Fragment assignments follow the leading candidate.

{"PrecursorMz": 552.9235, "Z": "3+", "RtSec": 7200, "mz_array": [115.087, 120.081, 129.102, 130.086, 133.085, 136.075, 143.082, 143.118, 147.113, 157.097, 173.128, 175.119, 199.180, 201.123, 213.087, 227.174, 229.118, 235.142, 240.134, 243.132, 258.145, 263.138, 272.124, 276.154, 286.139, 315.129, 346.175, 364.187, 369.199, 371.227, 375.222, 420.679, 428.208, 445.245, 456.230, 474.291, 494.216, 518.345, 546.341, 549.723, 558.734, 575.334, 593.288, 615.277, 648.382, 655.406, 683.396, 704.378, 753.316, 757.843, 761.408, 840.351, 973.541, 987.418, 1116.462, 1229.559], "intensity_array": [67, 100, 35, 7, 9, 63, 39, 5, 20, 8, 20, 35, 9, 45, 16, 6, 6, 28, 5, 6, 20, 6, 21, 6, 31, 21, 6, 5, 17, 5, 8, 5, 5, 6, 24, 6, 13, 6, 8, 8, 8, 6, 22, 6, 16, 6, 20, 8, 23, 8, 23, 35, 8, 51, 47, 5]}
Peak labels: y1 at 175.12, y3 at 369.20, y4 at 456.23, y5 at 593.29, y6 at 753.32, y7 at 840.35, y7++ at 420.68, y8 at 987.42, y8++ at 494.22, y9 at 1116.46, y9++ at 558.73, y10++ at 615.28, y13++ at 757.84, b1 at 143.08, b3 at 315.13, y9-H2O++ at 549.72, a1 at 115.09, int(LL-CO) at 199.18, int(DL-CO) at 201.12, int(LL) at 227.17, int(DL) at 229.12, int(LE) at 243.13, int(GDL) at 286.14, imm. F at 120.08
Call: [Carbamyl]-VGDLLEFSC[Carbamidomethyl]HSGHR
Confidence: probable
Runners-up: none
Calculated monoisotopic mass: 1655.7474 Da
Mass error: +0.7 ppm
Cleavages seen: 11 of 13
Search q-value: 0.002
Observed mass: 1655.749 Da
Order not shown by the fragments: G2-D3, G12-H13

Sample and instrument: Protein digestion was performed with trypsin. Analysis was carried out on Q Exactive Plus.